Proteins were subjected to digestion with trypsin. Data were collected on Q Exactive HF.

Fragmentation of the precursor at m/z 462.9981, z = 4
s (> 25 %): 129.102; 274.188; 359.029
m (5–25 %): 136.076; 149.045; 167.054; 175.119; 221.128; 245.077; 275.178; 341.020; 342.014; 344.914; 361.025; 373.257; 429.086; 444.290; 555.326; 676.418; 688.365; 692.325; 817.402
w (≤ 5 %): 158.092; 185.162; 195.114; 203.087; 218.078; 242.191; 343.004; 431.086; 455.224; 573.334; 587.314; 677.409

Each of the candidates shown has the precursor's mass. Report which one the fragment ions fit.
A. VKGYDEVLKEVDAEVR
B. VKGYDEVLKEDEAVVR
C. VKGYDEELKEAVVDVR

It is B, VKGYDEVLKEDEAVVR.

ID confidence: 99%
Matched peaks: {"274.188": "y2", "373.257": "y3", "175.119": "y1", "817.402": "y7", "444.290": "y4", "136.076": "Imm-Y", "688.365": "y6", "692.325": "b6", "555.326": "y5-H2O", "158.092": "y1-NH3", "573.334": "y5"}